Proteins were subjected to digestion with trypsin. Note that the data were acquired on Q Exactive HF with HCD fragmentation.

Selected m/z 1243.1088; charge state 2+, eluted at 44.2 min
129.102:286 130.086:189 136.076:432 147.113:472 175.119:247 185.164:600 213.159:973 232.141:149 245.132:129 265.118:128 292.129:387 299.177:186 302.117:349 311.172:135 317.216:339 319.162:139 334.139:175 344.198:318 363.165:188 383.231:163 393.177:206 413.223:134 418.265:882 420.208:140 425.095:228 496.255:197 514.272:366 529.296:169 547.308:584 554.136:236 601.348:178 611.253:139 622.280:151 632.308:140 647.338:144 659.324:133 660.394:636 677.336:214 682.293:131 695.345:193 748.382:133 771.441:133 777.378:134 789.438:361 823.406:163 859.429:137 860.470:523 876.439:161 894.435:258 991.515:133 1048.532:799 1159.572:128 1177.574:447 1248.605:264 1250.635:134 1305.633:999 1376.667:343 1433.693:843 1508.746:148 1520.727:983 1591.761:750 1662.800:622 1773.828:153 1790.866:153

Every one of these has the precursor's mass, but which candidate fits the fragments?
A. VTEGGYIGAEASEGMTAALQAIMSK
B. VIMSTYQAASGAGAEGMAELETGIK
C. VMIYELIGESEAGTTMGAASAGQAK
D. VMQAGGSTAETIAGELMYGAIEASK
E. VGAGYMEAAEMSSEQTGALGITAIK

B, peptide VIMSTYQAASGAGAEGMAELETGIK.

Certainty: 90%
Peak annotations: 129.10 y1-H2O, 130.09 y1-NH3, 136.08 imm. Y, 147.11 y1, 185.16 a2, 213.16 b2, 245.13 int(IM), 265.12 int(TY), 292.13 int(YQ), 317.22 y3, 344.20 b3, 363.17 int(YQA), 393.18 int(TYQ), 413.22 b4-H2O, 418.27 y4, 514.27 b5-H2O, 529.30 y5-H2O, 547.31 y5, 660.39 y6, 677.34 b6-H2O, 695.35 b6, 789.44 y7, 823.41 b7, 860.47 y8, 876.44 b8-H2O, 894.44 b8, 991.52 y9, 1048.53 y10, 1159.57 y11-H2O, 1177.57 y11, 1248.61 y12, 1305.63 y13, 1376.67 y14, 1433.69 y15, 1520.73 y16, 1591.76 y17, 1662.80 y18, 1773.83 y19-NH3, 1790.87 y19